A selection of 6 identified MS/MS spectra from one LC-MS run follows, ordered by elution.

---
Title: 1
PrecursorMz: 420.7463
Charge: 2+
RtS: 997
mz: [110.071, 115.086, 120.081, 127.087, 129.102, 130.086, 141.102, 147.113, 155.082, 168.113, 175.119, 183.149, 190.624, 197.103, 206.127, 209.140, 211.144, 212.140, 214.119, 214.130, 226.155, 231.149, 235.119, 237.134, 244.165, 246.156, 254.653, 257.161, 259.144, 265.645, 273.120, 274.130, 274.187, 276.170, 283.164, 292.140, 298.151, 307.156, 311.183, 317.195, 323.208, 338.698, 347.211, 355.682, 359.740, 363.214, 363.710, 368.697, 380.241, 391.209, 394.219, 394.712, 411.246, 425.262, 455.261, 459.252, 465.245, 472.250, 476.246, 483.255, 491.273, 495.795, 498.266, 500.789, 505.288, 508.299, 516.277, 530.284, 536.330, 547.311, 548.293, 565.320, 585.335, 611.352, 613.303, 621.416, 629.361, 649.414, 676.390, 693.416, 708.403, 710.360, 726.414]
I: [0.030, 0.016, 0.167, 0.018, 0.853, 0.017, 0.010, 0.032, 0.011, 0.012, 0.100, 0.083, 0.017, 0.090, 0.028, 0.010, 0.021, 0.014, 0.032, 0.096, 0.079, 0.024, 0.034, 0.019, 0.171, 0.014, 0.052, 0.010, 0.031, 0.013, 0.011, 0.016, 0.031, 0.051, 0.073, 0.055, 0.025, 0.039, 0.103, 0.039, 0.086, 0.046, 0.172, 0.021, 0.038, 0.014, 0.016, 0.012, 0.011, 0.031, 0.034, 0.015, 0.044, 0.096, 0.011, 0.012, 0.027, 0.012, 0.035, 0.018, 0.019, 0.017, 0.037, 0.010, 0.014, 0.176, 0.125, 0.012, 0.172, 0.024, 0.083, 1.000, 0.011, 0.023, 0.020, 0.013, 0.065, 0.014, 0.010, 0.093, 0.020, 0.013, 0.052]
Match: FKGPHVR [0.99]
From protein: Target of Nesh-SH3 (ABI3BP, Q7Z7G0) | Taxon: Homo sapiens | Order not fixed by the main ion series: none
Peak identities: 110.071: immonium H | 120.081: immonium F | 127.087: GP-CO internal | 155.082: GP internal | 175.119: y1 | 209.140: HV-CO internal | 235.119: PH internal | 237.134: HV internal | 254.653: y4++ | 257.161: y2-NH3 | 259.144: b2-NH3 | 274.187: y2 | 276.170: b2 | 283.164: y5++ | 292.140: GPH internal | 338.698: y6-NH3++ | 347.211: y6++ | 391.209: GPHV internal | 394.219: y3-NH3 | 411.246: y3 | 491.273: y4-NH3 | 508.299: y4 | 548.293: y5-NH3 | 565.320: y5 | 676.390: y6-NH3 | 693.416: y6

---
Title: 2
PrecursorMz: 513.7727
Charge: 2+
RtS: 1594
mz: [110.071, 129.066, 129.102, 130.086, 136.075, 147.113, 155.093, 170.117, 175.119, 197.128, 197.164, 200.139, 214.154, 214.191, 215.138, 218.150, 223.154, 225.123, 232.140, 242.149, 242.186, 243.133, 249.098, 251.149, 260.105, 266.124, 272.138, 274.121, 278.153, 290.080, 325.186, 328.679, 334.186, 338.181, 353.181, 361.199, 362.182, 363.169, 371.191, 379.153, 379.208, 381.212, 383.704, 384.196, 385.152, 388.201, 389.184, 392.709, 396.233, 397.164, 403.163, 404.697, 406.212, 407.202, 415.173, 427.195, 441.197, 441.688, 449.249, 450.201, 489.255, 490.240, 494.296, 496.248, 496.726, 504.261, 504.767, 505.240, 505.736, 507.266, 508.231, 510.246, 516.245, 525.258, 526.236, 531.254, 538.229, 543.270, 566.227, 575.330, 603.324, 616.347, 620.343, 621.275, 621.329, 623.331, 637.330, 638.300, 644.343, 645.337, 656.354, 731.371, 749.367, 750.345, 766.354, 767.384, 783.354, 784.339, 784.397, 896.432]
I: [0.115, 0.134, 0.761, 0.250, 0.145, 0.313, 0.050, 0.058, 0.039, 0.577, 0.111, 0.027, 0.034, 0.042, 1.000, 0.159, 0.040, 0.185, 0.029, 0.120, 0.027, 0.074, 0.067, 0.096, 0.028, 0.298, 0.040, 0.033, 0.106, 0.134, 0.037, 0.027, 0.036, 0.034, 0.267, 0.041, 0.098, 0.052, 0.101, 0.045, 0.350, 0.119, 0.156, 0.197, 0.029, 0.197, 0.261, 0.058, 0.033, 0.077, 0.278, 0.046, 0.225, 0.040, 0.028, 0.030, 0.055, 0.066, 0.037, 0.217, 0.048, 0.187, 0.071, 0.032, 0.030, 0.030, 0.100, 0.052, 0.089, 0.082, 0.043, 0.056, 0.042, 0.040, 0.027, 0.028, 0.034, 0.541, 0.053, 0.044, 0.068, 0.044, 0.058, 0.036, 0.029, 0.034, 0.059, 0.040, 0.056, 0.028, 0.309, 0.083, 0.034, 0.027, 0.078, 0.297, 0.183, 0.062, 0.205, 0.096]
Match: EIQLHQMK [0.99]
From protein: Nesprin-1 (SYNE1, Q8NF91) | Taxon: Homo sapiens | Order not fixed by the main ion series: none
Peak identities: 110.071: immonium H | 129.102: y1-H2O | 130.086: y1-NH3 | 147.113: y1 | 215.138: a2 | 225.123: b2-H2O | 243.133: b2 | 272.138: y4++ | 278.153: y2 | 328.679: y5++ | 353.181: b3-H2O | 371.191: b3 | 379.208: QLH internal | 384.196: y6-NH3++ | 388.201: y3-H2O | 389.184: y3-NH3 | 392.709: y6++ | 397.164: HQM internal | 406.212: y3 | 449.249: y7++ | 504.767: prec-H2O++ | 507.266: QLHQ internal | 510.246: LHQM internal | 525.258: y4-H2O | 543.270: y4 | 603.324: b5-H2O | 621.329: b5 | 656.354: y5 | 767.384: y6-NH3

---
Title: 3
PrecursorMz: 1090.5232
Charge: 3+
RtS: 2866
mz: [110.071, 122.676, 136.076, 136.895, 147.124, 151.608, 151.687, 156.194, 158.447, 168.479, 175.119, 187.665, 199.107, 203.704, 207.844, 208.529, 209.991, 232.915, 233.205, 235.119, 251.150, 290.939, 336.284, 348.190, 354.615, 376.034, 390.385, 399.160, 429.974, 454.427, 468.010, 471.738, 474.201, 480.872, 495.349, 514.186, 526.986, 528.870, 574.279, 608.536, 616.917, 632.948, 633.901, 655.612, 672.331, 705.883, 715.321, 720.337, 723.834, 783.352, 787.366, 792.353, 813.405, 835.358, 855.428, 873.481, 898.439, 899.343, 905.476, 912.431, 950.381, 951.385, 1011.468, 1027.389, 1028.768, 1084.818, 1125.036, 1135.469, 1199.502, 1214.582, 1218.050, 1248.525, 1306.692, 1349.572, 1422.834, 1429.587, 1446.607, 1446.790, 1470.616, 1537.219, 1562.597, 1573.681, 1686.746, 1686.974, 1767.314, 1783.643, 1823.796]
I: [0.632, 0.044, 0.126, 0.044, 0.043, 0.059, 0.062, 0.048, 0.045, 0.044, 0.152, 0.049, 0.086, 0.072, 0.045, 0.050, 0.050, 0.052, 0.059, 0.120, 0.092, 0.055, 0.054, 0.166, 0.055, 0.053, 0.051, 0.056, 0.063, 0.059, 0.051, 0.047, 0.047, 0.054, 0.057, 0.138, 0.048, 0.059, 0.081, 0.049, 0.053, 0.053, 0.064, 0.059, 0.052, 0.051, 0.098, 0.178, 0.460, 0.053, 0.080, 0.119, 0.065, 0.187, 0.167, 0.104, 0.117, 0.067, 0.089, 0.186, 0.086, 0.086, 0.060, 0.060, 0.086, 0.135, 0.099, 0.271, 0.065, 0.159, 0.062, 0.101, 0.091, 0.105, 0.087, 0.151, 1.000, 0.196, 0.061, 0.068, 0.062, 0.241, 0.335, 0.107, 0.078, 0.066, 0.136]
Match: ALYLQQRPEDETELHPTLNADDQEC(+57.02)KR [0.90]
From protein: Serine-protein kinase ATM (ATM, Q13315) | Taxon: Homo sapiens | Order not fixed by the main ion series: A1-Y3, L4-R7, P8-D10, T12-E13, Q23-K26
Peak identities: 110.071: immonium H | 136.076: immonium Y | 175.119: y1 | 348.190: b3 | 574.279: y4-H2O | 672.331: b11++ | 715.321: y12-NH3++ | 720.337: y5 | 723.834: y12++ | 783.352: y13-H2O++ | 787.366: b13++ | 792.353: y13++ | 835.358: y6 | 873.481: b7 | 912.431: b15++ | 950.381: y7 | 951.385: y7 M+1 | 1084.818: prec-NH3+++ | 1125.036: b19++ | 1135.469: y9 | 1214.582: b10 | 1248.525: y10 | 1349.572: y11

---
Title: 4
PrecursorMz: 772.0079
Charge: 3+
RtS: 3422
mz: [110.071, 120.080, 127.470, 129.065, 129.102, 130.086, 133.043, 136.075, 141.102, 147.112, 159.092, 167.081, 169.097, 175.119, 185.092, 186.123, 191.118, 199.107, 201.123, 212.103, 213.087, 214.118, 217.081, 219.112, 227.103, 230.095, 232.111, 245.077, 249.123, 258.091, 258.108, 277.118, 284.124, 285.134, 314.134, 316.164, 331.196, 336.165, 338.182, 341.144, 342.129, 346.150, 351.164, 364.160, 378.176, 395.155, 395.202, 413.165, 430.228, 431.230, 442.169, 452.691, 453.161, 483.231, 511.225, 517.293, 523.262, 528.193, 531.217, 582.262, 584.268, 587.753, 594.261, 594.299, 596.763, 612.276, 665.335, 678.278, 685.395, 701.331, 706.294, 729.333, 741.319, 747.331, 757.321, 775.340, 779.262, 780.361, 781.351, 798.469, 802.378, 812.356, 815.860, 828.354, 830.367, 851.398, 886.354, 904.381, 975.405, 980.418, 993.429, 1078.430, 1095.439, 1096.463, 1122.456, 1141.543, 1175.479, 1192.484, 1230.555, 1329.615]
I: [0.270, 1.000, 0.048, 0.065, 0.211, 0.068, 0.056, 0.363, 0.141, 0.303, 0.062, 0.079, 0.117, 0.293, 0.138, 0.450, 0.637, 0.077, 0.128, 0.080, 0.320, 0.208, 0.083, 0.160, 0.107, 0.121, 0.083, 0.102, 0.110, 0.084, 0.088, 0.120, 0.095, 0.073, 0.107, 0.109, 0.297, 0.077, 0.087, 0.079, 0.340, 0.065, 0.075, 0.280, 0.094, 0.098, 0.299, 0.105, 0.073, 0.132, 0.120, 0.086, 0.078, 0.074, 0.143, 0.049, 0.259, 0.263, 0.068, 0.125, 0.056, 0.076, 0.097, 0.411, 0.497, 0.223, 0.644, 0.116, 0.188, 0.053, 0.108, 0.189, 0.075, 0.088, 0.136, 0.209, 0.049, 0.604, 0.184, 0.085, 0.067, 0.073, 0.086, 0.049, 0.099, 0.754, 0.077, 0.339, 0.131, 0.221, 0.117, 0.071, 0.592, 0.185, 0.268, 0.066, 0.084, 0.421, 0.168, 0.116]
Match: AFPEHFTYEPN(+0.98)EADAAQGYR [0.99]
From protein: Glycogen [starch] synthase, muscle (GYS1, P13807) | Taxon: Homo sapiens | Order not fixed by the main ion series: A1-F2, E4-H5, T7-E9, P10-E12
Peak identities: 110.071: immonium H | 120.080: immonium F | 136.075: immonium Y | 175.119: y1 | 185.092: PN(+0.98)-CO internal | 191.118: a2 | 199.107: PE-CO internal | 213.087: PN(+0.98) internal | 217.081: N(+0.98)E-CO internal | 219.112: b2 | 227.103: PE internal | 245.077: N(+0.98)E internal | 249.123: FT internal | 258.108: ADA internal | 285.134: HF internal | 316.164: b3 | 338.182: y2 | 342.129: EPN(+0.98) internal | 346.150: PEH-H2O internal | 364.160: PEH internal | 378.176: y3-NH3 | 395.202: y3 | 413.165: PN(+0.98)EA internal | 511.225: FPEH internal | 523.262: y4 | 528.193: PN(+0.98)EAD internal | 582.262: b5 | 587.753: y11-H2O++ | 594.299: y5 | 596.763: y11++ | 612.276: PEHFT internal | 665.335: y6 | 729.333: b6 | 775.340: PEHFTY internal | 780.361: y7 | 851.398: y8 | 1078.430: y10-NH3

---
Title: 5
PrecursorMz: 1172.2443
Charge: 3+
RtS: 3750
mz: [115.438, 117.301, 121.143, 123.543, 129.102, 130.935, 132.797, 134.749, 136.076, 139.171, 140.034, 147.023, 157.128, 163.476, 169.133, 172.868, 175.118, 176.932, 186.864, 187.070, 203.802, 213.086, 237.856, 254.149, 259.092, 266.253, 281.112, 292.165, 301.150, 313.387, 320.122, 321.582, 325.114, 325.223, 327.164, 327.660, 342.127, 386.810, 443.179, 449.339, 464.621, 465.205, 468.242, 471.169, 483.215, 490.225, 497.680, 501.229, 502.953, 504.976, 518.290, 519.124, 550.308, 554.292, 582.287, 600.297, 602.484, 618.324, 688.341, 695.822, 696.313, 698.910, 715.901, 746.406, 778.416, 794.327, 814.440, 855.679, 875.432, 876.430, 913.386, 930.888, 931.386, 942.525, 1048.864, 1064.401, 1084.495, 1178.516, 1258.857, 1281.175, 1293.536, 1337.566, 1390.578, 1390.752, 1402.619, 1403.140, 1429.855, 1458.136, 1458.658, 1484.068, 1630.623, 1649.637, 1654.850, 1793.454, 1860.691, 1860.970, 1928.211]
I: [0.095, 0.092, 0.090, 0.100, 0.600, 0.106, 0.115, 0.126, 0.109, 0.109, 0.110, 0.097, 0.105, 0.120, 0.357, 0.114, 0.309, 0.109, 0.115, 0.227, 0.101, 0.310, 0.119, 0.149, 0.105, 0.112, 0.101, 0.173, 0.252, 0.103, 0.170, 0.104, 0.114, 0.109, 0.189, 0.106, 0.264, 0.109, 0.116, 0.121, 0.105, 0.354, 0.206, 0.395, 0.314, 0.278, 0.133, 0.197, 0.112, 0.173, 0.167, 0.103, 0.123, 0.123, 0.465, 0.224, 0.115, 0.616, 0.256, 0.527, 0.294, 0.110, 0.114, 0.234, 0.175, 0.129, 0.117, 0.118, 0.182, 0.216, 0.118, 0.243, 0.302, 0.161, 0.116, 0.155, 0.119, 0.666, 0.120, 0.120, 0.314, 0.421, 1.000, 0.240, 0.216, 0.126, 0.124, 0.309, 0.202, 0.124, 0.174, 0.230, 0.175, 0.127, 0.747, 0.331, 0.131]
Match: EGLNSVIKPTQYKPVPDEEPN(+0.98)STDVEETLER [0.90]
From protein: Tropomodulin-1 (TMOD1, P28289) | Taxon: Homo sapiens | Order not fixed by the main ion series: E1-G2, L3-S5, I7-P14, P16-E19, P20-D24, V25-E27, T28-E30
Peak identities: 136.076: immonium Y | 175.118: y1 | 187.070: b2 | 483.215: b5-H2O | 501.229: b5 | 518.290: y4 | 582.287: b6-H2O | 600.297: b6 | 695.822: y12++ | 778.416: b14++ | 875.432: y7 | 930.888: y16++ | 931.386: y16++ M+1 | 1084.495: y19-NH3++

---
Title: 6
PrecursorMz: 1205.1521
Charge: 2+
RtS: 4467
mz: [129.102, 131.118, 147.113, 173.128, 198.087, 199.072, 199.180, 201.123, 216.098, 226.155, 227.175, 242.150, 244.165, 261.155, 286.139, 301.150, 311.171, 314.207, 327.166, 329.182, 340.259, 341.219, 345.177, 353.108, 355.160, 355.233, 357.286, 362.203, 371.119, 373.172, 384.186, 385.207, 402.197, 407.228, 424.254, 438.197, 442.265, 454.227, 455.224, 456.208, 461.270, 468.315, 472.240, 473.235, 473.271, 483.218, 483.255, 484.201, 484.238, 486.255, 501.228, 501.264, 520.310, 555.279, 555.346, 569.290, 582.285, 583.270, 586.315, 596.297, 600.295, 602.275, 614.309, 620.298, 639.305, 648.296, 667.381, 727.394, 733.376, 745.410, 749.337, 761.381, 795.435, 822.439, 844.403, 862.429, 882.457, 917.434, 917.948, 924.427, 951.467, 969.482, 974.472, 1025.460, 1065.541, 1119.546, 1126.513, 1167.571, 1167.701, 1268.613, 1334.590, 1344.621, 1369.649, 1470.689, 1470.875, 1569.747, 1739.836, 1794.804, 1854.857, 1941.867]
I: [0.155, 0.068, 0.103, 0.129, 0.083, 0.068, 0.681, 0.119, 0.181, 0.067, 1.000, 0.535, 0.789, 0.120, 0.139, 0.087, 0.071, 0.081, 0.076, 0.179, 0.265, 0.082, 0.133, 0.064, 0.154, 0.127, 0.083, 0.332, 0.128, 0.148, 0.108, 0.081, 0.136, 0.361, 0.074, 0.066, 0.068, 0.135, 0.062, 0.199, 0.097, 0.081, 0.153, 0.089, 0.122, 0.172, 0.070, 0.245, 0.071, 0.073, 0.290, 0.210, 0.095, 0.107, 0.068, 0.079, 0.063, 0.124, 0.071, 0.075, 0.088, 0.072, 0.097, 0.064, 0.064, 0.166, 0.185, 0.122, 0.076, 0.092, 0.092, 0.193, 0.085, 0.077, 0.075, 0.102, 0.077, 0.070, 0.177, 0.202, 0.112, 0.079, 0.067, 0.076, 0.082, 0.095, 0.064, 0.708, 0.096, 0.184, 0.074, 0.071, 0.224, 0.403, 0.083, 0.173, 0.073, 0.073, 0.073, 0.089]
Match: LIIQSN(+0.98)GLVTTTPTSSQFLYPK [0.99]
From protein: Transcription factor JunD (JUND, P17535) | Taxon: Homo sapiens | Order not fixed by the main ion series: N6-G7, L8-S15
Peak identities: 129.102: y1-H2O | 147.113: y1 | 199.180: a2 | 226.155: y2-H2O | 227.175: b2 | 244.165: y2 | 286.139: N(+0.98)GL internal | 311.171: IQS-H2O internal | 314.207: LVT internal | 329.182: IQS internal | 340.259: b3 | 355.233: IIQ internal | 373.172: SN(+0.98)GL internal | 385.207: N(+0.98)GLV internal | 407.228: y3 | 442.265: IIQS internal | 468.315: b4 | 501.228: PTSSQ internal | 520.310: y4 | 555.346: b5 | 648.296: PTSSQF internal | 667.381: y5 | 727.394: b7 | 795.435: y6 | 882.457: y7

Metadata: The sample derives from Homo sapiens. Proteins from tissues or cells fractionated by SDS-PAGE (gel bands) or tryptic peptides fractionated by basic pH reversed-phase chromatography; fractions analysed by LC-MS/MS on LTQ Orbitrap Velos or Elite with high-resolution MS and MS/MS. Sample conditions: clinical group: histologically normal; time: adult; material: ovary; extract: basic reversed-phase peptide fractionation; method: basic reversed-phase fractionation, LTQ Orbitrap Elite; fraction: 03. Peptides were generated by digestion with trypsin. The method of fragmentation was HCD.